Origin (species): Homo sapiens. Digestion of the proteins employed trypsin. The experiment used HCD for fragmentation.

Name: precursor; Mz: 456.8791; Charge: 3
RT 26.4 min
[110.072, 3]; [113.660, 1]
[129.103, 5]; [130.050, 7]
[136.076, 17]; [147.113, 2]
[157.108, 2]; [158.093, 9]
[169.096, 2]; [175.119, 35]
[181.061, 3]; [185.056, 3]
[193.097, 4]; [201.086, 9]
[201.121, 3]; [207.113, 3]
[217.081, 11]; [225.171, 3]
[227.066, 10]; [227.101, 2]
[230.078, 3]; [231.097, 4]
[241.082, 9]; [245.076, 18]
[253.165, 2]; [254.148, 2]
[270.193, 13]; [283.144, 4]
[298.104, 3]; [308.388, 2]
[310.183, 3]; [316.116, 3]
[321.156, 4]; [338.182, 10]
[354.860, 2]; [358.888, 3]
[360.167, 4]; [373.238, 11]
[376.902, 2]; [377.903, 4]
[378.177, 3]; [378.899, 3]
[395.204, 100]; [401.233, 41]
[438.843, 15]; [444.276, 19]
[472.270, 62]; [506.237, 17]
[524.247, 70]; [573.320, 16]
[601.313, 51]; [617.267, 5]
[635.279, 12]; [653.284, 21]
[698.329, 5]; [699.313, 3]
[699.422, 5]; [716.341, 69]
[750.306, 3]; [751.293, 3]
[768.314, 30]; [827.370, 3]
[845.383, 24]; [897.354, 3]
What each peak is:
175.119	y1
338.182	y2
395.204	y3
524.247	y4
653.284	y5
768.314	y6
897.354	y7
270.193	b2
401.233	b3
201.121	b3²⁺
472.270	b4
601.313	b5
716.341	b6
845.383	b7
157.108	y1-H2O
158.093	y1-NH3
321.156	y2-NH3
378.177	y3-NH3
506.237	y4-H2O
635.279	y5-H2O
750.306	y6-H2O
751.293	y6-NH3
253.165	b2-NH3
698.329	b6-H2O
699.313	b6-NH3
827.370	b7-H2O
373.238	a3
444.276	a4
573.320	a5
201.086	AE internal
217.081	ED-CO internal
227.066	ED-H2O internal
245.076	ED internal
298.104	AED-H2O internal
316.116	AED internal
136.076	Imm-Y
Assignment: RLMAEDEEGYR
Match probability: 99%
Modified residues: none
Chemical formula: C56H89N17O21S
Calculated monoisotopic mass: 1367.6140 Da
Residues the ladder does not order: R1-L2